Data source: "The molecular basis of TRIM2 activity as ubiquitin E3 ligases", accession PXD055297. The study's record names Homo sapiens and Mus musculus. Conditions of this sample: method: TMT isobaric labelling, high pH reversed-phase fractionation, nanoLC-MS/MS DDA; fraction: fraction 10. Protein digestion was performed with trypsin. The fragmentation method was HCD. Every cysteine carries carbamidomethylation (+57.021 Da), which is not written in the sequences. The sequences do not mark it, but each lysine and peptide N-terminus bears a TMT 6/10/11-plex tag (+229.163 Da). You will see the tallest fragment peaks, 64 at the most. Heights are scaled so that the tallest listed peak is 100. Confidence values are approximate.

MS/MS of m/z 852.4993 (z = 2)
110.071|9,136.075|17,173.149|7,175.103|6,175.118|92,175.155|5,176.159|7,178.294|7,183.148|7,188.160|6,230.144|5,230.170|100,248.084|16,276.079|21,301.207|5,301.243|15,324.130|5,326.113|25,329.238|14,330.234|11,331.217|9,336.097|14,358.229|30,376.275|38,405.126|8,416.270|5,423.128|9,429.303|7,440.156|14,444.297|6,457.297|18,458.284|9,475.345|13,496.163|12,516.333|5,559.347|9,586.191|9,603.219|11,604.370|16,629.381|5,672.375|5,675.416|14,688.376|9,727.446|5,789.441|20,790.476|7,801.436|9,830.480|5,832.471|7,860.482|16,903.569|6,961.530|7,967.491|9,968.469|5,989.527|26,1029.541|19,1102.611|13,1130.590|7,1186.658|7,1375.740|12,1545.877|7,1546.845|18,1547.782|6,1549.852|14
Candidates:
* VSQQELDTVVK, 99%
Monoisotopic mass: 1702.9871 Da
Mass error: -1.8 ppm
Share of listed intensity explained: 28%
Bond coverage: 8 of 10
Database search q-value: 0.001
Protein match: Protein ERGIC-53 (Lman1, Q9D0F3)
Position in protein: 392-402
Species: Mus musculus
Specificity: one end was not made by the enzyme
Residues whose order the peaks leave open: Q3-E5
Fragment annotation:
ion	m/z
y1	376.275
y2	475.345
y5	790.476
y6	903.569
y10 2+	688.376
b1	329.238
b2	416.270
b5	801.436
b7	1029.541
b8	1130.590
a1	301.243
a3	516.333
whole tag	230.170